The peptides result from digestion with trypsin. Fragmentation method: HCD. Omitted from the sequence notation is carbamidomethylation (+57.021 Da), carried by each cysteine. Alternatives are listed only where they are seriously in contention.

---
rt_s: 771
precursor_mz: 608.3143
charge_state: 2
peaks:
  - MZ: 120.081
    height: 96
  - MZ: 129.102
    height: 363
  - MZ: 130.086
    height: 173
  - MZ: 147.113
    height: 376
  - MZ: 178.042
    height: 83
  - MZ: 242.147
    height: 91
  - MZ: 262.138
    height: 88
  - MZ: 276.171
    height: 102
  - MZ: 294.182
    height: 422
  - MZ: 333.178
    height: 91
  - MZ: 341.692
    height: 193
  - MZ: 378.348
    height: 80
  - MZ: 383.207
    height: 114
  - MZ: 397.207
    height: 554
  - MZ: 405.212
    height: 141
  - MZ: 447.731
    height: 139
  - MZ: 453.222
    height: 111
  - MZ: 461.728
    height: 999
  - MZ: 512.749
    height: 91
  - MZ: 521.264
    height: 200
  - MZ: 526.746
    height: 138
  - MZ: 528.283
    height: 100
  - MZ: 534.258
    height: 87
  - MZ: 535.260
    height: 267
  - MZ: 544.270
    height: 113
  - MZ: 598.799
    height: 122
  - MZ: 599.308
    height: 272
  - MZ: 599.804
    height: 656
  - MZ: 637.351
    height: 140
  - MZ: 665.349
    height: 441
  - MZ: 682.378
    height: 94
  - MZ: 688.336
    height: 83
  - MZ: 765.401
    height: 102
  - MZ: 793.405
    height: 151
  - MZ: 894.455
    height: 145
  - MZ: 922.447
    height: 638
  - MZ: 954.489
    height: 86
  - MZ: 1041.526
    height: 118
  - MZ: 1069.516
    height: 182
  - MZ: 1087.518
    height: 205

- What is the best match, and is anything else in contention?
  {"SGRLNHQEFK": "confident, 99%"}

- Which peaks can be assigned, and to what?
  147.11 y1; 294.18 y2; 688.34 y5; 528.28 b5; 665.35 b6; 333.18 b6²⁺; 793.41 b7; 397.21 b7²⁺; 922.45 b8; 461.73 b8²⁺; 1069.52 b9; 535.26 b9²⁺; 129.10 y1-H2O; 130.09 y1-NH3; 276.17 y2-H2O; 405.21 y3-H2O; 534.26 y4-NH3; 526.75 b9-NH3²⁺; 637.35 a6; 894.46 a8; 1041.53 a9; 599.31 precursor-H2O²⁺; 599.80 precursor-NH3²⁺; 120.08 immonium F

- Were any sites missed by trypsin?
  1; cleavage was missed after R3.

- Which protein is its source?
  Spectrin alpha chain, non-erythrocytic 1 (SPTAN1, Q13813, Homo sapiens), residues 2340 to 2349 (not unique: other genes encoding it, 1).

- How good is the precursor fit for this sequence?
  Theory gives m/z 608.3151; the error is then -1.3 ppm.

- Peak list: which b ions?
  b5, b6, b7, b8 and b9.